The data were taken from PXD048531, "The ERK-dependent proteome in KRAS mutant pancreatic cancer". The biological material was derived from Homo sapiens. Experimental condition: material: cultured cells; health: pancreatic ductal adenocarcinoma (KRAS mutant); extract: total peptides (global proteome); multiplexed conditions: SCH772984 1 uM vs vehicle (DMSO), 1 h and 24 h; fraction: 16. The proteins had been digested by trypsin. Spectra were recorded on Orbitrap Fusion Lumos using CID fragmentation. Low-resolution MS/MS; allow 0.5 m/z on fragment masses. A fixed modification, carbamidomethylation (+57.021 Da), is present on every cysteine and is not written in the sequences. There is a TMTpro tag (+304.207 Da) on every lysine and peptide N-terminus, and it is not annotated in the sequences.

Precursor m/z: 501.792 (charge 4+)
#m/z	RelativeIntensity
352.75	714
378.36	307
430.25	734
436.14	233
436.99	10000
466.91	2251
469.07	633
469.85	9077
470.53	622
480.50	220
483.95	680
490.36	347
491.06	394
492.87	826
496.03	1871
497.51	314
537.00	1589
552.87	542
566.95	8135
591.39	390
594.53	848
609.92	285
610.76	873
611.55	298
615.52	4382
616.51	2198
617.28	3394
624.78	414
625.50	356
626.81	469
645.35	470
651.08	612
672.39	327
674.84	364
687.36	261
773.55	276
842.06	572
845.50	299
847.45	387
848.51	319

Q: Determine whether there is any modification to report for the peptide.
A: No, nothing to report.

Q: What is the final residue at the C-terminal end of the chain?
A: Arginine, R.

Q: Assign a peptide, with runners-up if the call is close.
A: RNEIDAEPPAKR, 95%

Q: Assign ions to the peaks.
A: y5^2+ (436.99), b5^2+ (466.91), y7^2+ (537.00), b7^2+ (566.95), y8^2+ (594.53), b11^3+ (610.76), b8^2+ (615.52), y9^2+ (651.08), b3-NH3 (687.36)